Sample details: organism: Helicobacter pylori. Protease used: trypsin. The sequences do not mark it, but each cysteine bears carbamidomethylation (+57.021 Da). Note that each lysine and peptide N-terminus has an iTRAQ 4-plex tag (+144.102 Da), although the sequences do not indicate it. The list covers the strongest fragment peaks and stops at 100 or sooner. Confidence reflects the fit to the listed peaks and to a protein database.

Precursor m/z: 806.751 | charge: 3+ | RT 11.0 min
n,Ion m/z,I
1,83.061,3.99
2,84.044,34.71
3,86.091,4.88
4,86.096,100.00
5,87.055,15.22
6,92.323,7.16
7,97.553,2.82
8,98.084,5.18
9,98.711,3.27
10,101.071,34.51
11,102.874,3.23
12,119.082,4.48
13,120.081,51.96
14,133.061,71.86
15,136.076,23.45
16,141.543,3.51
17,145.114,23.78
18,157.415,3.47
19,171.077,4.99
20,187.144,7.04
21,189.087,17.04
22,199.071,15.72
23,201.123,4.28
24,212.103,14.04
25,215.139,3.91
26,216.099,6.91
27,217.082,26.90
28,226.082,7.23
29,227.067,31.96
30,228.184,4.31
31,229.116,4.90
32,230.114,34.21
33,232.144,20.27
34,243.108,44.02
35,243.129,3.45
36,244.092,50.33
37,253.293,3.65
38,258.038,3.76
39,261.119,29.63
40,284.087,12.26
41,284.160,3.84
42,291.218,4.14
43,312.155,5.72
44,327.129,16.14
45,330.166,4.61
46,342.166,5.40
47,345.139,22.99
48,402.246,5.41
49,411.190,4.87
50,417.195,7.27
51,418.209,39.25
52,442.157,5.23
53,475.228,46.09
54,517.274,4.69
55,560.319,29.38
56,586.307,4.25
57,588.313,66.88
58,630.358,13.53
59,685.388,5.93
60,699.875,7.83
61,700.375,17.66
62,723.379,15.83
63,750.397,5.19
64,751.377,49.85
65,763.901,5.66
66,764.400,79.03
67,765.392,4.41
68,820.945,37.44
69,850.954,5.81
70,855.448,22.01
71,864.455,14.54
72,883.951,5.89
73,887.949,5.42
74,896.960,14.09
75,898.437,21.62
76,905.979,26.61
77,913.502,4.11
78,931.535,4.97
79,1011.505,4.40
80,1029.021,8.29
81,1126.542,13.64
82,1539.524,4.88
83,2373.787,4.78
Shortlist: {"SGEGLYFIDKELSTLDTQN": "99%"}
PTMs: only the fixed ones; Calculated mass: 2417.2206 Da; Measured neutral mass: 2417.231 Da; Stretches of unproven order: G2-E3, I8-D9, T14-D16
What each peak is: immonium E-H2O 84.044; immonium L/I 86.096; immonium N 87.055; immonium Q 101.071; immonium F 120.081; y1 133.061; immonium Y 136.076; internal ST-H2O 171.077; internal TL-CO 187.144; internal ST 189.087; internal DT-H2O 199.071; internal LS 201.123; internal TQ-H2O 212.103; internal TL 215.139; internal DT 217.082; internal ID 229.116; internal TQ 230.114; b1 232.144; y2-H2O 243.108; y2-NH3 244.092; y2 261.119; internal ELS-H2O 312.155; internal ELS 330.166; y3-NH3 345.139; internal KE 402.246; internal STLD 417.195; b3 418.209; b4 475.228; internal DKE 517.274; a5 560.319; b5 588.313; internal IDKE 630.358; b10++ 699.875; a6 723.379; b6 751.377; b11++ 764.400; b12++ 820.945; b13-H2O++ 855.448; b13++ 864.455; b7 898.437; b14-H2O++ 905.979; b16++ 1029.021; b9 1126.542